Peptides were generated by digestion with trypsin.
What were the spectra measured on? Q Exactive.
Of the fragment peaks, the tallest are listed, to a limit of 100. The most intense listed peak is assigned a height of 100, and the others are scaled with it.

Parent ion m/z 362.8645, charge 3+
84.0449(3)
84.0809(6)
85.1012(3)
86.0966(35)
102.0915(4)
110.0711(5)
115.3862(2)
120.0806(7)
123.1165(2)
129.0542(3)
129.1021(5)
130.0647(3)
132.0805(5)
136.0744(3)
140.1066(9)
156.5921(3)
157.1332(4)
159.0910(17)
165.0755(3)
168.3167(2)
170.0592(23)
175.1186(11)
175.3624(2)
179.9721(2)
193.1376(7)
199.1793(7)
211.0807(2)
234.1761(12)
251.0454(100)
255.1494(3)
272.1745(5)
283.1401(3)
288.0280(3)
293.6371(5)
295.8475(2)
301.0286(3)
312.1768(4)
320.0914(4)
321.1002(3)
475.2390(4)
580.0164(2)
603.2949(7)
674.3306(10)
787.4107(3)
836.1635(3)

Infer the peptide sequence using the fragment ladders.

In neutral form, the 3+ precursor at m/z 362.8645 has a mass of 1085.572 Da.

The y ions, taken from the C-terminus, build up from water plus a proton (19.018):
y1 175.1186: +156.1008 = R
y2 312.1768: +137.0582 = H
y3 475.2390: +163.0622 = Y
y4 603.2949: +128.0559 = Q
y5 674.3306: +71.0357 = A
y6 787.4107: +113.0801 = L/I
What is left from the last y ion to MH+: 299.17 = maybe L/I + W; order not shown

Result: {299.17}LAQYHR, incomplete where a mass is shown. L = Leu or Ile.

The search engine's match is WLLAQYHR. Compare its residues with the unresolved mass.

WL weighs 299.163, for the gap of 299.17.
Calculated mass 1085.577 Da; observed 1085.572 Da.

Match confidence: 99%
Annotated peaks:
* 175.1186 = y1
* 312.1768 = y2
* 156.5921 = y2^2+
* 475.2390 = y3
* 603.2949 = y4
* 674.3306 = y5
* 787.4107 = y6
* 293.6371 = y4-NH3^2+
* 272.1745 = a2
* 84.0449 = Q-NH3 immonium
* 86.0966 = L/I immonium
* 110.0711 = H immonium
* 136.0744 = Y immonium
* 159.0910 = W immonium